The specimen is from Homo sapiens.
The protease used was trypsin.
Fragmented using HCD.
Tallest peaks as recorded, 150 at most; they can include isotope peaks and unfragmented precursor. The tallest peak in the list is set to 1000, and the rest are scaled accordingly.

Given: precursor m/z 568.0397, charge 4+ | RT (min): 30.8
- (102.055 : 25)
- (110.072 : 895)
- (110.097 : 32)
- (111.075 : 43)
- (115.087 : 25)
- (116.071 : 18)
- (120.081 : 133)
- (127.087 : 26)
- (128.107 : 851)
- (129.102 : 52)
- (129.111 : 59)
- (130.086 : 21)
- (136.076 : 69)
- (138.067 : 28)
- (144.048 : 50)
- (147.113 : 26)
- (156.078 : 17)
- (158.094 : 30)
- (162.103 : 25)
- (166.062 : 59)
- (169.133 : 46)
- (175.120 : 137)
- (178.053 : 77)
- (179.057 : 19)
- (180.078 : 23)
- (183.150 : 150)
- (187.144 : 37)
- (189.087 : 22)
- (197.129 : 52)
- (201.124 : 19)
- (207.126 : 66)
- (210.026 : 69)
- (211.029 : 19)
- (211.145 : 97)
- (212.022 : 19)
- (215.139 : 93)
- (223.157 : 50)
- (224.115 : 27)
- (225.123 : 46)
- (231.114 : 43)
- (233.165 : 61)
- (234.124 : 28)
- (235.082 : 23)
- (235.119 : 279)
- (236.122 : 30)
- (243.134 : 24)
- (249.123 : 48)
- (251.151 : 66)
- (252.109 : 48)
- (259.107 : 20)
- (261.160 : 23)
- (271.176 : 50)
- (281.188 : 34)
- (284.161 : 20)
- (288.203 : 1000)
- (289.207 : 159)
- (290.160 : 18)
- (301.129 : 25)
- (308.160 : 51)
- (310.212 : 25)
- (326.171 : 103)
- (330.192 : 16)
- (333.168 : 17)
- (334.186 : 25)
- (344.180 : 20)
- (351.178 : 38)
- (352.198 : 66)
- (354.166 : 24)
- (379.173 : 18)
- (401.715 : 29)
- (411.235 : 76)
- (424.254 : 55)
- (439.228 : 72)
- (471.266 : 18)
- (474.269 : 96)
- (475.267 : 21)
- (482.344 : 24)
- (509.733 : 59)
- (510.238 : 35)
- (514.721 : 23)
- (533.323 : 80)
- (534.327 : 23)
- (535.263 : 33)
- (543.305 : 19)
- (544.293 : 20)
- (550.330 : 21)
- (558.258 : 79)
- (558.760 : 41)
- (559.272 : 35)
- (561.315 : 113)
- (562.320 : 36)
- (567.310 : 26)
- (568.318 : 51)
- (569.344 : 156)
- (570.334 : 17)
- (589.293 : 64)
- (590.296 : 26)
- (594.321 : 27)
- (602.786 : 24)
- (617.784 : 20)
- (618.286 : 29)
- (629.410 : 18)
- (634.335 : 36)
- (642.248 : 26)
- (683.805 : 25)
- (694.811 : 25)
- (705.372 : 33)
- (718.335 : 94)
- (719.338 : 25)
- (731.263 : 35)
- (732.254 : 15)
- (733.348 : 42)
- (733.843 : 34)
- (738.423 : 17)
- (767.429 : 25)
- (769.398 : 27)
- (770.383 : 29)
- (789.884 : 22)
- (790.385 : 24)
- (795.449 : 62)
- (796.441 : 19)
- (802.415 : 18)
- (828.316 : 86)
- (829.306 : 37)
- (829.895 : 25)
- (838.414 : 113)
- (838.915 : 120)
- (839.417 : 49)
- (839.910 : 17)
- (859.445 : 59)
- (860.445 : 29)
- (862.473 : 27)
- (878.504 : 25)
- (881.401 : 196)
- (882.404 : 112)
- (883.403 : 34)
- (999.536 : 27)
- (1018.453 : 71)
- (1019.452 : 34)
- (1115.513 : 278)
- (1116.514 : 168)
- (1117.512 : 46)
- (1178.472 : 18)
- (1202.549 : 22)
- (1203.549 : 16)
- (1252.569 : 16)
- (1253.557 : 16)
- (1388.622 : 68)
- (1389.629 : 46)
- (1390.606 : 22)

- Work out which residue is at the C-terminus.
  Residue: arginine (R).

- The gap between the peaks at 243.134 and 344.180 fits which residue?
  Peak-to-peak difference 101.046; matches threonine (T), residue mass 101.048.

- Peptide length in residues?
  A total of 19 residues.

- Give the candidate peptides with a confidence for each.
  (+42.01)-LSTLHPIVNHPHYEDADLR (confidence 99%)

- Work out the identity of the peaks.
  imm(E)	102.055
imm(H)	110.072
imm(H) 13C	111.075
a(1)	128.107
a(1) 13C	129.111
imm(Y)	136.076
y(1)-NH3	158.094
y(1)	175.120
int. PI-CO	183.150
int. ST	189.087
int. PI	211.145
a(2)	215.139
int. LH-CO	223.157
int. NH-CO	224.115
b(2)-H2O	225.123
int. HP	235.119
int. HP 13C	236.122
b(2)	243.134
int. LH	251.151
int. NH	252.109
y(2)-NH3	271.176
y(2)	288.203
y(2) 13C	289.207
int. HY	301.129
int. PIV	310.212
b(3)-H2O	326.171
int. TLH-H2O	334.186
b(3)	344.180
int. VNH	351.178
int. TLH	352.198
int. PIVN	424.254
int. STLH	439.228
y(4)	474.269
y(8)++	509.733
y(8)++ 13C	510.238
y(9)++	558.258
y(9)++ 13C	558.760
y(14)+++	559.272
int. PIVNH	561.315
int. PIVNH 13C	562.320
y(5)	589.293
y(5) 13C	590.296
b(5)	594.321
y(10)-H2O++	617.784
y(10)-NH3++	618.286
int. PHYED	642.248
y(11)++	683.805
y(6)	718.335
y(6) 13C	719.338
y(12)++	733.348
y(12)++ 13C	733.843
y(13)++	789.884
y(13)++ 13C	790.385
y(14)-NH3++	829.895
y(14)++	838.414
y(14)++ 13C	838.915
y(14)++ 13C2	839.417
y(7)	881.401
y(7) 13C	882.404
y(7) 13C2	883.403
y(8)	1018.453
y(8) 13C	1019.452
y(9)	1115.513
y(9) 13C	1116.514
y(9) 13C2	1117.512
y(10)	1252.569

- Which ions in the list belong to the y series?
  y1, y2, y4, y5, y6, y7, y8, y9, y10, y11, y12, y13 and y14.

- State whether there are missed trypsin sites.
  Missed cleavages: none.

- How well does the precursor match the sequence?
  The m/z calculates to 568.0395, so the error is +0.4 ppm.